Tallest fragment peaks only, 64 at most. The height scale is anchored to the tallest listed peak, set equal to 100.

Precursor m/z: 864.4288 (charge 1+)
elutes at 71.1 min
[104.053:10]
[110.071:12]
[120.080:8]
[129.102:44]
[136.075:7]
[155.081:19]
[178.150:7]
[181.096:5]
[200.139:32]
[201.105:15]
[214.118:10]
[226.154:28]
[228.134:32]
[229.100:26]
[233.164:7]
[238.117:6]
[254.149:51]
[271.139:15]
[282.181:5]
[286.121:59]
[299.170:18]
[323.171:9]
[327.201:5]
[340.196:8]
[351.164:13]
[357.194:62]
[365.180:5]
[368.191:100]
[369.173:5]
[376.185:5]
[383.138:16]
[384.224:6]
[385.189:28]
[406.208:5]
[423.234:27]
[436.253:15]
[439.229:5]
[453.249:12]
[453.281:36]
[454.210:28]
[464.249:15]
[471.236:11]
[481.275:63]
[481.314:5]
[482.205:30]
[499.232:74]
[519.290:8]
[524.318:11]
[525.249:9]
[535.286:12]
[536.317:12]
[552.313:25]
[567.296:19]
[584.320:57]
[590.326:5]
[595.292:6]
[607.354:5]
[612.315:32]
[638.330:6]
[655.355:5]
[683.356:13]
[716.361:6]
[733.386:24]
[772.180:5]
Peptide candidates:
#1 MPGVNIAY (secure, 99%)
Elemental formula: C39H61N9O11S; Error: +0.5 ppm; Share of listed intensity explained: 59%; Bond coverage: 7 of 7; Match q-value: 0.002; From protein: Transcriptional repressor p66-beta (GATAD2B, Q8WXI9); Residues: 548-555; Order not fixed by the main ion series: none
Explained peaks:
104.053,immonium M
136.075,immonium Y
201.105,a2
229.100,b2
254.149,internal-PGV
271.139,internal-GVN
286.121,b3
299.170,internal-NIA
327.201,internal-VNI
357.194,a4
368.191,internal-PGVN
384.224,internal-GVNI
385.189,b4
471.236,a5
481.275,internal-PGVNI
482.205,b5-17
499.232,b5
552.313,internal-PGVNIA
584.320,a6
595.292,b6-17
612.315,b6
655.355,a7
683.356,b7
716.361,y7-17
733.386,y7

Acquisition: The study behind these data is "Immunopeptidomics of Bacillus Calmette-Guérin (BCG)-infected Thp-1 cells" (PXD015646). Recorded for this sample: organism: Homo sapiens infected with Mycobacterium bovis BCG; strain: THP-1; material: macrophage-like cells (PMA-differentiated); treatment: infection with BCG-GFP; extract: HLA class I-bound peptides (W6/32 immunoprecipitation); fraction: pooled even HPLC fractions. Enzyme field: none; sample not digested. MS used: Orbitrap Fusion Lumos.